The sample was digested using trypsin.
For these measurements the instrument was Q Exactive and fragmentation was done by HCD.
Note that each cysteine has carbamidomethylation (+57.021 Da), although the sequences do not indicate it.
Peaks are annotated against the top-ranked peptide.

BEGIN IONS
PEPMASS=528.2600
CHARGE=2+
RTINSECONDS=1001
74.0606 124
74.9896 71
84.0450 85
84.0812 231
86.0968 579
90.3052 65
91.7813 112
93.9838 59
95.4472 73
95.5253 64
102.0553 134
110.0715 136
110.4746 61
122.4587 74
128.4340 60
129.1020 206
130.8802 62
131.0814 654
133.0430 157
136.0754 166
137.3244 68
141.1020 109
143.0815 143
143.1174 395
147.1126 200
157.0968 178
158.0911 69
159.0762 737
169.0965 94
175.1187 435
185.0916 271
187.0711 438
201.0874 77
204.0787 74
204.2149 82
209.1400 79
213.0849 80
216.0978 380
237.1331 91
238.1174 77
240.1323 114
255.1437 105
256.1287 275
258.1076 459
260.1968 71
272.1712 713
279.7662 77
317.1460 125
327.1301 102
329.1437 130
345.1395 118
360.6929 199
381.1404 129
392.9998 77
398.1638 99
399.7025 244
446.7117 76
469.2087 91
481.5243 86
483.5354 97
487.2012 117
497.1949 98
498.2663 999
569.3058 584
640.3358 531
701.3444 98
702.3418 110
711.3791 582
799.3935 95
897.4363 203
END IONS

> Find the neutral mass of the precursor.
Applying (m/z − 1.00728) × 2 yields 1054.505 Da.

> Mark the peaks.
175.1187 y_1 +R, 272.1712 y_2 +P, 498.2663 y_4 +PE, 569.3058 y_5 +A, 640.3358 y_6 +A, 711.3791 y_7 +A, 897.4363 y_9 +GE, 159.0762 b_2 +SA, 216.0978 b_3 +G, 345.1395 b_4 +E, 158.0911 y_1-NH3, 255.1437 y_2-NH3, 327.1301 b_4-H2O, 398.1638 b_5-H2O, 131.0814 a_2, 317.1460 a_4, 141.1020 int. AP-CO, 143.0815 int. AA, 169.0965 int. AP, 187.0711 int. GE, 201.0874 int. EA, 240.1323 int. AAP, 258.1076 int. AGE, 329.1437 int. AGEA, 84.0450 immonium E-H2O, 102.0553 immonium E

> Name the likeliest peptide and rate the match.
SAGEAAAPEPR
Posterior probability: 99%